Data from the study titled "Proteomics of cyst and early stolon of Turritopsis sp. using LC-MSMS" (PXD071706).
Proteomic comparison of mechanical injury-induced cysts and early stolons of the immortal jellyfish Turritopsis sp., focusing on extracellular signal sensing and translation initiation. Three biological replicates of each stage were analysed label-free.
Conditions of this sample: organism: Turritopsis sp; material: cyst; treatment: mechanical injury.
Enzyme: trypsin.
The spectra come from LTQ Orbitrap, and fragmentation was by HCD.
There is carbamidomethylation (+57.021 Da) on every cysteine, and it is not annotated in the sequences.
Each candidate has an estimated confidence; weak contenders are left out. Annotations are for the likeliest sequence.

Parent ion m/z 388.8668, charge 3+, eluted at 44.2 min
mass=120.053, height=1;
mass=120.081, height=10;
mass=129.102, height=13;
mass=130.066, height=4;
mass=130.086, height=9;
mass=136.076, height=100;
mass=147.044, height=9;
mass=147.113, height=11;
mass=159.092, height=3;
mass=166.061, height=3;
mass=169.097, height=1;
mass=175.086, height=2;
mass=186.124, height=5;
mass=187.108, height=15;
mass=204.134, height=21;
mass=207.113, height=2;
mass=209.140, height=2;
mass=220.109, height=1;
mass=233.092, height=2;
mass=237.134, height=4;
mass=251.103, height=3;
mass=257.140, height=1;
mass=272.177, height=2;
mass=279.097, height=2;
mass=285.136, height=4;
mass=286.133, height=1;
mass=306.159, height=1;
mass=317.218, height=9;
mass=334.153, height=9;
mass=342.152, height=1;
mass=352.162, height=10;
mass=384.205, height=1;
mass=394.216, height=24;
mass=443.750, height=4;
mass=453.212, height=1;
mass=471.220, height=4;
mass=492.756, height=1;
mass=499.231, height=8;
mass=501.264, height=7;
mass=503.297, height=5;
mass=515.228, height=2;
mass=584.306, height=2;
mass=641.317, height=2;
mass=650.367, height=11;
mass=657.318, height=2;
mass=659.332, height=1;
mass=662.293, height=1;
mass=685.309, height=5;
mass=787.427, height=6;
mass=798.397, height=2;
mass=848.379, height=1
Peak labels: immonium Y (136.076), y6++ (394.216), y2+ (204.134), y2-NH3+ (187.108), y1-H2O+ (129.102), y1+ (147.113), y5+ (650.367), internal DVH (352.162), immonium F (120.081), y1-NH3+ (130.086), y3+ (317.218), internal FW (334.153), internal DVHF (499.231), y8++ (501.264), y6+ (787.427), y4+ (503.297), y2-H2O+ (186.124), internal VH (237.134), internal HF (285.136), y7++ (443.750), a2+ (251.103), immonium W (159.092), b2+ (279.097), b4+ (515.228), internal VH-CO (209.140), internal FW-CO (306.159), internal HF-CO (257.140), internal VHF (384.205), b5+ (662.293), y8-NH3++ (492.756), b6+ (848.379)
Ranked matches: {"YDVHFWIGK": "near certain"}
Chemical formula: C58H77N13O13
Calculated monoisotopic mass: 1163.5764 Da
Precursor error: +1.9 ppm
Matched intensity: 87%
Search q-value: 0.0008
Measured neutral mass: 1163.579 Da
Order not fixed by the main ion series: none